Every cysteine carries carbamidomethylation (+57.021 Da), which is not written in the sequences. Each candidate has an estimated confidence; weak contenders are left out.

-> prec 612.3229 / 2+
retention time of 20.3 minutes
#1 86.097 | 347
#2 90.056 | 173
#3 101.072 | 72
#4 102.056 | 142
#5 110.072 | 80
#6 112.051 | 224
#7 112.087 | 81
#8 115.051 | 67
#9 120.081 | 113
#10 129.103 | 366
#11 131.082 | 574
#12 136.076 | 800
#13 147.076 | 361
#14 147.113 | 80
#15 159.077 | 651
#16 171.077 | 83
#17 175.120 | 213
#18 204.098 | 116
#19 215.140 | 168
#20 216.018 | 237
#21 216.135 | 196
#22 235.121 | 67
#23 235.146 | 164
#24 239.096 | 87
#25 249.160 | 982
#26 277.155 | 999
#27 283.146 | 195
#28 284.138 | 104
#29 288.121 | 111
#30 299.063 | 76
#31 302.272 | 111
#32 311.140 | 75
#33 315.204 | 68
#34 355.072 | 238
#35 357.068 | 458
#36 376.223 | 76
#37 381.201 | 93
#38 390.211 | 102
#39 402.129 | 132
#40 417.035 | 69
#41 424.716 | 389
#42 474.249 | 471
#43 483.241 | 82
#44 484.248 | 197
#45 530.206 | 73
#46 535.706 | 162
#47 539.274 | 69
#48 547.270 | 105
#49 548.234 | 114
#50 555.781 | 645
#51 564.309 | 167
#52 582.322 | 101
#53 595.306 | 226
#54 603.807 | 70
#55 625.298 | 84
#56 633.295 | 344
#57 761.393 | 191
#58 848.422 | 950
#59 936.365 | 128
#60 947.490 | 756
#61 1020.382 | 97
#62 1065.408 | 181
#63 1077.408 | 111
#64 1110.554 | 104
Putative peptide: IYVSKNENTR (99%)
Mods: none
Elemental formula: C52H86N16O18
Calculated mass: 1222.6306 Da
Precursor mass error: +0.5 ppm
Bonds covered: 7 of 9
Precursor neutral mass: 1222.631 Da
What each peak is: {"y1": 175.120, "y3": 390.211, "y5": 633.295, "y6": 761.393, "y6^2+": 381.201, "y7": 848.422, "y7^2+": 424.716, "y8": 947.490, "y8^2+": 474.249, "y9": 1110.554, "y9^2+": 555.781, "b2": 277.155, "b3": 376.223, "y9-17^2+": 547.270, "a2": 249.160, "prec-17^2+": 603.807, "internal SK": 216.135, "internal VSK": 315.204, "imm. L/I": 86.097, "imm. E": 102.056, "imm. R-17": 112.087, "imm. Y": 136.076}

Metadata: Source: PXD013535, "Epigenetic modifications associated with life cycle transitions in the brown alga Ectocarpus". Derived from Ectocarpus siliculosus. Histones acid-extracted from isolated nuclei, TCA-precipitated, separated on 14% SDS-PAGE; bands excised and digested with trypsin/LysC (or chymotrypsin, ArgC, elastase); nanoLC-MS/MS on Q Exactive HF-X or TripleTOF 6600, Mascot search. Conditions of this sample: strain: Ec32; material: histones from isolated nuclei; extract: acid-extracted histones, SDS-PAGE gel band, protease digest. Proteolytic enzyme: trypsin. These are HCD spectra acquired on Q Exactive HF-X.